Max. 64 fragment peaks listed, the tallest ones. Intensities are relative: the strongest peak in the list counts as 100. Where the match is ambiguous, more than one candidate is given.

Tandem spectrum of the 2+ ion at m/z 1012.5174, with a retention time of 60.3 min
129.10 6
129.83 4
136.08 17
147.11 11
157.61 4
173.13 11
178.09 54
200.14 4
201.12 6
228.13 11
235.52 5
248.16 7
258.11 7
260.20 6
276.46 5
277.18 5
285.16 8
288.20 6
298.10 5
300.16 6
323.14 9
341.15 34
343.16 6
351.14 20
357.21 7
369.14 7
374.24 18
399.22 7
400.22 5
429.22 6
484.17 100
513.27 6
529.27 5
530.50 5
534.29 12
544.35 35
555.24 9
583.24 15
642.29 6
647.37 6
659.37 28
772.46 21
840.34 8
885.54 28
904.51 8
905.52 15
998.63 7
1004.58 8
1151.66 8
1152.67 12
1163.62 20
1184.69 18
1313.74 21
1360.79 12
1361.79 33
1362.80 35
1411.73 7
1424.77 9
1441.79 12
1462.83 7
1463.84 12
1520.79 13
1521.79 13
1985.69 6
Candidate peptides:
1) [Acetyl]-YYDVQEGEILIDGINIK (probable, 85%)
2) another sequence or form (outside chance, 15%)
Chemical formula: C92H142N20O31
Mass error: +2.6 ppm
Explained intensity: 62%
Cleavages seen: 13 of 16
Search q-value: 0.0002
Order not shown by the fragments: Y1-Y2, G7-E8, G13-I14
Peak identities:
ion	m/z
y(1)-H2O	129.10
imm(Y)	136.08
y(1)	147.11
a(1)	178.09
VQ-CO internal	200.14
VQ internal	228.13
QE internal	258.11
y(2)	260.20
GIN internal	285.16
GEI internal	300.16
a(2)	341.15
DVQ internal	343.16
b(2)-H2O	351.14
y(3)-NH3	357.21
b(2)	369.14
y(3)	374.24
LIDG internal	399.22
b(3)	484.17
y(5)	544.35
a(4)	555.24
b(4)	583.24
y(6)	659.37
y(7)	772.46
b(6)	840.34
y(8)	885.54
y(9)	998.63
y(11)	1184.69
y(12)	1313.74
y(13)-NH3	1424.77
y(13)	1441.79

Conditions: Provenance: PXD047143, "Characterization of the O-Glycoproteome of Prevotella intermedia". Organism(s): Prevotella intermedia ATCC 25611 = DSM 20706. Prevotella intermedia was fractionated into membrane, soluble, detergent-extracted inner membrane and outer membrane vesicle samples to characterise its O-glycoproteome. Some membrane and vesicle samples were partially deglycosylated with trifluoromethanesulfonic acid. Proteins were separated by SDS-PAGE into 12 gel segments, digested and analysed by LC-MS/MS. Proteolytic enzyme: trypsin. Instrument of acquisition: Orbitrap Fusion Lumos.